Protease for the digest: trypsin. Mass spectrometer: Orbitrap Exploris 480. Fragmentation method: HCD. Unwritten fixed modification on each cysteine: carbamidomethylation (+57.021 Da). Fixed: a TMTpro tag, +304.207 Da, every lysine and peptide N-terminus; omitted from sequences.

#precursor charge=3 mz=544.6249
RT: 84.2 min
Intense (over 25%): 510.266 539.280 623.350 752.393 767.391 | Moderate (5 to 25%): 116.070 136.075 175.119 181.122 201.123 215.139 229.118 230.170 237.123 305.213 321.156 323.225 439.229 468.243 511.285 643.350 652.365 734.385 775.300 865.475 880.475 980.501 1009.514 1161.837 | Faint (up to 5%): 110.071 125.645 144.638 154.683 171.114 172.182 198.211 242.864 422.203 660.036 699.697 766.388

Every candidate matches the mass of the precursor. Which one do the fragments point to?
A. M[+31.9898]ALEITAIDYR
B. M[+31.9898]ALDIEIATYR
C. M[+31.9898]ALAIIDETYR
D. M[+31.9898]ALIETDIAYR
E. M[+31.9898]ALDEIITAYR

(B)

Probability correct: 0.90
Matched peaks: 136.08 is immonium Y, 175.12 is y1, 201.12 is internal LD-CO, 229.12 is internal LD, 305.21 is intact tag, 321.16 is y2-NH3, 422.20 is y3-NH3, 439.23 is y3, 468.24 is b1, 510.27 is y4, 511.29 is a2, 539.28 is b2, 623.35 is y5, 652.37 is b3, 734.39 is y6-H2O, 752.39 is y6, 767.39 is b4, 865.48 is y7, 880.48 is b5, 980.50 is y8, 1009.51 is b6